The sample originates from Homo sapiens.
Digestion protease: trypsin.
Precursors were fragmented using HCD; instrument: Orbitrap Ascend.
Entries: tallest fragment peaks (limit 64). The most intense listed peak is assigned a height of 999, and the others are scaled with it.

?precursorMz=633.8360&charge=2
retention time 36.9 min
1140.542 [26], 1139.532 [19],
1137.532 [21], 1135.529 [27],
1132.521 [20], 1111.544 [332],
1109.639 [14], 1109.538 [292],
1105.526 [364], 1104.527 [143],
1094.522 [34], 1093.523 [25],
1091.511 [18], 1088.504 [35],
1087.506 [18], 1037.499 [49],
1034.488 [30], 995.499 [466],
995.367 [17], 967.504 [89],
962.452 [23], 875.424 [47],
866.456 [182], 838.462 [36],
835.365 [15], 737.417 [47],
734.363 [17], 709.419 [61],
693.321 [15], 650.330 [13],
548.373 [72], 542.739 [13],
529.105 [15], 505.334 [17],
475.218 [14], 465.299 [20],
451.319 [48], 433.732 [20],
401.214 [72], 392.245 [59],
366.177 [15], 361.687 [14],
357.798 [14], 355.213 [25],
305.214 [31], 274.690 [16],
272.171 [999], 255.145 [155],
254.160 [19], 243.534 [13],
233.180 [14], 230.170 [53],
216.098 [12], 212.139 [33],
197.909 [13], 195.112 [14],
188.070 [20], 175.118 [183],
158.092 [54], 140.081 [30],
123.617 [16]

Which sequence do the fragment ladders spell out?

The 2+ precursor at m/z 633.8360 corresponds to a neutral mass of 1265.657 Da.

y series (read from the C-terminus; start 19.018, water plus a proton):
y1 175.118: +156.100 = R
y2 272.171: +97.053 = P
y3 401.214: +129.043 = E
y5 693.321: +292.107 = a gap that fits E + Y (order open)
y(n) 875.424: +182.103 = an unassigned stretch
MH+ minus the last y ion: 391.24 = S with the terminal +304.21

b series, read from the N-terminus, beginning at a proton (1.007):
b1 392.245: +391.238 = S with the terminal +304.21
b2 505.334: +113.089 = L/I
b4 737.417: +232.083 = a gap that fits M + T (order open)
b5 866.456: +129.039 = E
b6 995.499: +129.043 = E
Last b ion to whole peptide (MH+, less water): 253.16 = a gap that fits P + R (order open)

Joining the ladders at b 505.334 and y 693.321: 69.02 = S(-18.01)
Joining the ladders at b 737.417 and y 693.321: 163.07 = Y

The peptide comes out as [TMTpro]-SLS[Dehydrated]YEEPR, calculated mass 1265.658 Da. The steps do not tell L from I, so the letters chosen there are not shown by the ladders.

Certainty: 90%
Ion assignments:
158.09  y1-NH3
175.12  y1
254.16  y2-H2O
255.15  y2-NH3
272.17  y2
305.21  intact tag
392.25  b1
401.21  y3
475.22  internal-LS[Dehydrated]YE
505.33  b2
693.32  y5
709.42  a4
737.42  b4
838.46  a5
866.46  b5
875.42  y7
967.50  a6
995.50  b6